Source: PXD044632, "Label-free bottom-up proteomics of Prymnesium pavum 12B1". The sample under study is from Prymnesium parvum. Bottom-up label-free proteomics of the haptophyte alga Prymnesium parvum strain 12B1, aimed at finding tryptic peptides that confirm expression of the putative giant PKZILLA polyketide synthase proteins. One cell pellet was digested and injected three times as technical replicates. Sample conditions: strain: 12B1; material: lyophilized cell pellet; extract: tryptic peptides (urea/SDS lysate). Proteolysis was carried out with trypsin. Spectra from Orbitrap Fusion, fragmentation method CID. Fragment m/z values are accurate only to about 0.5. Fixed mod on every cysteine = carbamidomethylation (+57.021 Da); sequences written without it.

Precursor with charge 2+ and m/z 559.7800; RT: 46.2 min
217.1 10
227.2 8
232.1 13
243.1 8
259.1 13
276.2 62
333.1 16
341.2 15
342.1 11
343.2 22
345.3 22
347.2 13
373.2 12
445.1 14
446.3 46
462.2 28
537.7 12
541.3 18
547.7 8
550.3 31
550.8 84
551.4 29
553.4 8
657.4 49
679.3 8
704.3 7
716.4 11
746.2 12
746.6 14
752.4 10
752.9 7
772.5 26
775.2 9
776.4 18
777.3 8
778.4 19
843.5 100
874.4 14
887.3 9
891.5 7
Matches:
1. FQADPNTIGR (firm, 99%)
Modified residues: none | Elemental formula: C48H75N15O16 | Mass error: -5.5 ppm | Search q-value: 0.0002 | From protein: Uncharacterized protein (AB1Y20_012737, A0AB34ILH2) | Position in protein: 74-83 | Protein's organism: Prymnesium parvum | Neutral mass: 1117.545 Da | Order not fixed by the main ion series: F1-Q2, P5-N6, G9-R10
Labelled peaks:
mz,ion
232.1,y2
259.1,b2-NH3
276.2,b2
345.3,y3
347.2,b3
445.1,b4-NH3
446.3,y4
462.2,b4
541.3,b5-H2O
550.8,p-H2O++
657.4,y6
772.5,y7
843.5,y8
887.3,b8